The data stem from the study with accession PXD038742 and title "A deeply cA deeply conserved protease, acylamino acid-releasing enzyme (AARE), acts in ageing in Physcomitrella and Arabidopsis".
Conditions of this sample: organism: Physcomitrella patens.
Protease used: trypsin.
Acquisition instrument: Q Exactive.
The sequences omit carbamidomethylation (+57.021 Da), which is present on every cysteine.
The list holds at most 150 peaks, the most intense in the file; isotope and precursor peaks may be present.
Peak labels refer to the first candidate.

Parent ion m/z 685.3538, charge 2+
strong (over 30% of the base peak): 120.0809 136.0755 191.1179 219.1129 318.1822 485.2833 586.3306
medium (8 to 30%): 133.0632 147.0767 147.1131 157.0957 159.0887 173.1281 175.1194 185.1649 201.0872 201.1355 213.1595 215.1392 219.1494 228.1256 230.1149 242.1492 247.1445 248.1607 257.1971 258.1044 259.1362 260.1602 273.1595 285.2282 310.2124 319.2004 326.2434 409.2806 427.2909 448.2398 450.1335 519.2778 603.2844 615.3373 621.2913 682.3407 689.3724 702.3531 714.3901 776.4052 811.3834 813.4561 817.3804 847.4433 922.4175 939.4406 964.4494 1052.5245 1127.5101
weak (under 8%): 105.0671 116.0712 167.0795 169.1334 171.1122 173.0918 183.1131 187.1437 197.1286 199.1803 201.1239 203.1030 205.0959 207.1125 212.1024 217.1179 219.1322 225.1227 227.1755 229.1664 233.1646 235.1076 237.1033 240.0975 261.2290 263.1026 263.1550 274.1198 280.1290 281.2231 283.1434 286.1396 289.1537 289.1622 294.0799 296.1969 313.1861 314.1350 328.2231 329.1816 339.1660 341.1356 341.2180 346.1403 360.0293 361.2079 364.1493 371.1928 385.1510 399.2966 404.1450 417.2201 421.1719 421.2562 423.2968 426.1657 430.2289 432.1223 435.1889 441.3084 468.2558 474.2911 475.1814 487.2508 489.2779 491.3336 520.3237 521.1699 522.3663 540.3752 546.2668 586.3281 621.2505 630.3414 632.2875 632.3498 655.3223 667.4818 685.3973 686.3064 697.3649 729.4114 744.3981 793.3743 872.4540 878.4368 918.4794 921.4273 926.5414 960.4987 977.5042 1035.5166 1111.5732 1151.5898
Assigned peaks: 120.0809 = imm F | 136.0755 = imm Y | 147.1131 = y1 | 191.1179 = a2 | 219.1129 = b2 | 248.1607 = y2 | 318.1822 = b3 | 319.2004 = y3 | 341.2180 = internal VLQ | 346.1403 = internal EYA-H2O | 364.1493 = internal EYA | 371.1928 = internal LQE | 421.1719 = internal QEY | 430.2289 = y4-H2O | 435.1889 = internal YAEA | 448.2398 = y4 | 519.2778 = y5 | 682.3407 = y6 | 793.3743 = y7-H2O | 811.3834 = y7 | 921.4273 = y8-H2O | 922.4175 = y8-NH3 | 939.4406 = y8 | 1052.5245 = y9 | 1151.5898 = y10
Possible sequences: {"AFVLQEYAEATK": 0.99}
Modifications: none; Chemical formula: C63H96N14O20; Calculated mass: 1368.6925 Da; Precursor mass error: +0.4 ppm; Explained intensity: 35%; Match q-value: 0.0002; Protein: Thioredoxin domain-containing protein (LOC112283463, A0A2K1KE52); Precursor neutral mass: 1368.693 Da